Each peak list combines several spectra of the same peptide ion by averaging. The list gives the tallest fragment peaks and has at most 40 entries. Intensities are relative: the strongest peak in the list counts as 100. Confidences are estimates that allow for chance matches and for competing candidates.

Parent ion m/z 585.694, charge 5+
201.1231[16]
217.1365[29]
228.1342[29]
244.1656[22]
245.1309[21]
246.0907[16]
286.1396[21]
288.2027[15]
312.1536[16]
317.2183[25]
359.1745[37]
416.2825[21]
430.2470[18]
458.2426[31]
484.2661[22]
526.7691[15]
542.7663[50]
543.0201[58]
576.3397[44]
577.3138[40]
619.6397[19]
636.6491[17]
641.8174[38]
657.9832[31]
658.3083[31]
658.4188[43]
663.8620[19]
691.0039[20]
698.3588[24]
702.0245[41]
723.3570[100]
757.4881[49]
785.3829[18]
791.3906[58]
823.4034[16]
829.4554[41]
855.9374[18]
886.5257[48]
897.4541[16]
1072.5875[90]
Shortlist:
- IMNVLGEPVDM[Oxidation]KGEIGEEERWAIHR	99%
Mods: oxidation on M11; Calculated mass: 2923.4320 Da; Intensity explained: 42%; Bond coverage: 13 of 24; Protein's organism: Escherichia coli; Order not fixed by the main ion series: I1-M2, G6-E7, M11-K12, G13-E14, G16-E18, E19-R20, W21-R25
Fragment assignments: 217.14 a2, 228.13 y5+++, 245.13 b2, 312.15 internal PVD, 359.17 b3, 430.25 a4, 458.24 b4, 484.27 y7++, 619.64 y15+++, 641.82 y10++, 657.98 y16+++, 658.31 y16+++ M+1, 691.00 y17+++, 698.36 y11++, 723.36 y18+++, 785.38 y20+++, 791.39 y13++

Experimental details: The sample comes from Escherichia coli. Fragmented using HCD.